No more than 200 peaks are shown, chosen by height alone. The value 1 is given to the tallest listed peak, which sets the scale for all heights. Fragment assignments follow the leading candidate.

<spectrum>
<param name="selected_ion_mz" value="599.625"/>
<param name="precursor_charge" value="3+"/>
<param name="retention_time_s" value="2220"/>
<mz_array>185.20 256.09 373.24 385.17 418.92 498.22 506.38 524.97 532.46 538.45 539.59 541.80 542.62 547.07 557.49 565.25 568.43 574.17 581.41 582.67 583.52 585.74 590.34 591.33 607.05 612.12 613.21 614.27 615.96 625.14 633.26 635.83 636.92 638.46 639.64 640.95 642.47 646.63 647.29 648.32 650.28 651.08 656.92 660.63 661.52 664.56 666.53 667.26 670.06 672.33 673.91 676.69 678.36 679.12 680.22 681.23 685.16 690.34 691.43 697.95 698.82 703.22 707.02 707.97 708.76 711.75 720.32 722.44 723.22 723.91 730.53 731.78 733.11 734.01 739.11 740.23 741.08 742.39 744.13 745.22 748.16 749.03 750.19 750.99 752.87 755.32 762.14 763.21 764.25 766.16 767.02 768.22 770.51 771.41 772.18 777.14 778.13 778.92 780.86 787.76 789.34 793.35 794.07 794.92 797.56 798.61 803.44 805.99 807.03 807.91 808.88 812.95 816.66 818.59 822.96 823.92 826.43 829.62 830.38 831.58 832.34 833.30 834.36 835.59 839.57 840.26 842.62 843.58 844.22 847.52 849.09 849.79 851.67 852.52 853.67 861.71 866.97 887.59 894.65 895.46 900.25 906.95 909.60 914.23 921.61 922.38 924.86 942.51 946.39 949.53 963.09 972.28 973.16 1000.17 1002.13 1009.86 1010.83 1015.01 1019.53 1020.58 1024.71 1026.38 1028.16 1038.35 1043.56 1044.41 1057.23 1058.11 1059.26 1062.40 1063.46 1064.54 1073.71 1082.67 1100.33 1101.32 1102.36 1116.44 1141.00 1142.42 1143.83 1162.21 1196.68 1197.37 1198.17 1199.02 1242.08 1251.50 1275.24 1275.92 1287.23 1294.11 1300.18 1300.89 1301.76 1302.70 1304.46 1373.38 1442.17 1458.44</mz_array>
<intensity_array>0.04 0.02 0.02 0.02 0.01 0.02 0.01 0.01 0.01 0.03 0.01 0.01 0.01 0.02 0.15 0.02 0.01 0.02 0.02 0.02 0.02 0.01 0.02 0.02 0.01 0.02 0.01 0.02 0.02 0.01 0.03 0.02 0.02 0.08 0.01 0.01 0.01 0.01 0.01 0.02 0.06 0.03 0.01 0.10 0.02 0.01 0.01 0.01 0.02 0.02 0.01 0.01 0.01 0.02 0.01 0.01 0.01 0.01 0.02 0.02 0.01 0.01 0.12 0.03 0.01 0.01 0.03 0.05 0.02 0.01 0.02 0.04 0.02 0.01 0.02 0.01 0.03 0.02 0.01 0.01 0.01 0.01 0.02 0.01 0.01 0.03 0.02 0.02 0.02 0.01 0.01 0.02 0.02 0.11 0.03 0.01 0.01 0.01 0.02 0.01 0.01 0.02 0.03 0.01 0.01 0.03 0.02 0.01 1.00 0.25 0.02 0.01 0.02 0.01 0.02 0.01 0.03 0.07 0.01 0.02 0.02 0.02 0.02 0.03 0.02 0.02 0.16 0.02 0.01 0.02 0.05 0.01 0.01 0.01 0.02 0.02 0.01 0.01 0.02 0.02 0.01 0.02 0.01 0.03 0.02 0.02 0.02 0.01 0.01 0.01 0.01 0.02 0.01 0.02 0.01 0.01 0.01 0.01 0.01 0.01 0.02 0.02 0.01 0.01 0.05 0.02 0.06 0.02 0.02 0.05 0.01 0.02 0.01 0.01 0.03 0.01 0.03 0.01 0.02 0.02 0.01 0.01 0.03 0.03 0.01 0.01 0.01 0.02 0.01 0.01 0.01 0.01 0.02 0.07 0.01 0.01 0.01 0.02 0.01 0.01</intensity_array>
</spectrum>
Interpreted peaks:
- y14++, 807.03
- y15++, 842.62
- y12++, 707.02
- y13++, 771.41
- y11++, 650.28
- b2, 185.20
- y6, 720.32
- y5, 633.26
- y7-NH3, 832.34
- b4, 385.17
- y3, 373.24
- b5, 498.22
Likeliest peptide: LAAELNHAQESMEGYK[Label:13C(6)]
Confidence: 99%
Modified residues: a heavy SILAC label on K16; Bonds covered: 8 of 15; Neutral mass: 1795.853 Da; Stretches of unproven order: N6-E10, M12-E13, G14-K16

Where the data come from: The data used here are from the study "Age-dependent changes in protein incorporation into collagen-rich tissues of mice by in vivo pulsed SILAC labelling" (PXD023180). Sample species: Mus musculus. Experimental condition: treatment: pulsed SILAC heavy lysine diet. The proteins underwent trypsin digestion. Fragmentation method: CID. Fragment m/z values are accurate only to about 0.5.